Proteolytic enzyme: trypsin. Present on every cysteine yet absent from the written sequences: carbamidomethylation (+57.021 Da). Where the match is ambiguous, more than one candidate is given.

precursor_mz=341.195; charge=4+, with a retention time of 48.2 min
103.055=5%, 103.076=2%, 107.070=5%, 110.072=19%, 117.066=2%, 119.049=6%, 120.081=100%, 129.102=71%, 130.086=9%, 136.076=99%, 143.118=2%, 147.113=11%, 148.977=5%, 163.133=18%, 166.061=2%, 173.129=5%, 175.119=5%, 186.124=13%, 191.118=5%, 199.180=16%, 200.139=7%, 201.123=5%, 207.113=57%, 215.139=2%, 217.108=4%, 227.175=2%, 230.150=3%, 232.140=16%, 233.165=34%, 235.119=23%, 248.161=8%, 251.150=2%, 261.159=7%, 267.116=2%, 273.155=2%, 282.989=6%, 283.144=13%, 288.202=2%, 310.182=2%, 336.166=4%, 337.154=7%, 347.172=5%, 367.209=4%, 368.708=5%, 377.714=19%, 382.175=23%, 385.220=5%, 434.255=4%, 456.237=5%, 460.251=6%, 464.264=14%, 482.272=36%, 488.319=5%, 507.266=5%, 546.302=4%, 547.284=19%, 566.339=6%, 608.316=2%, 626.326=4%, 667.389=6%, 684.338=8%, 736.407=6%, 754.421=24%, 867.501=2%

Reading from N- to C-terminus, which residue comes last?
Lysine, i.e. K.

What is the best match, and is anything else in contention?
* AYFLISGKPHTK 99%

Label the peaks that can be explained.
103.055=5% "?", 103.076=2% "?", 107.070=5% "?", 110.072=19% "immonium H", 117.066=2% "?", 119.049=6% "?", 120.081=100% "immonium F", 129.102=71% "y1-H2O", 130.086=9% "y1-NH3", 136.076=99% "immonium Y", 143.118=2% "?", 147.113=11% "y1", 148.977=5% "?", 163.133=18% "?", 166.061=2% "?", 173.129=5% "int. IS-CO", 175.119=5% "?", 186.124=13% "int. GK", 191.118=5% "?", 199.180=16% "int. LI-CO", 200.139=7% "?", 201.123=5% "int. IS", 207.113=57% "a2", 215.139=2% "?", 217.108=4% "?", 227.175=2% "int. LI", 230.150=3% "y2-H2O", 232.140=16% "?", 233.165=34% "int. FL-CO", 235.119=23% "int. PH", 248.161=8% "y2", 251.150=2% "?", 261.159=7% "int. FL", 267.116=2% "?", 273.155=2% "int. SGK", 282.989=6% "?", 283.144=13% "?", 288.202=2% "?", 310.182=2% "?", 336.166=4% "int. PHT", 337.154=7% "?", 347.172=5% "?", 367.209=4% "y3-H2O", 368.708=5% "y7-H2O 2+", 377.714=19% "y7 2+", 382.175=23% "b3", 385.220=5% "y3", 434.255=4% "y8 2+", 456.237=5% "?", 460.251=6% "?", 464.264=14% "y4-H2O", 482.272=36% "y4", 488.319=5% "?", 507.266=5% "?", 546.302=4% "?", 547.284=19% "?", 566.339=6% "?", 608.316=2% "?", 626.326=4% "?", 667.389=6% "y6", 684.338=8% "?", 736.407=6% "y7-H2O", 754.421=24% "y7", 867.501=2% "y8"

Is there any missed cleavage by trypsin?
No missed sites.

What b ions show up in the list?
b3.

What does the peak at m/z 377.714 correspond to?
The m/z 377.714 peak is y7 2+, meaning the last 7 residues (SGKPHTK), charge 2+.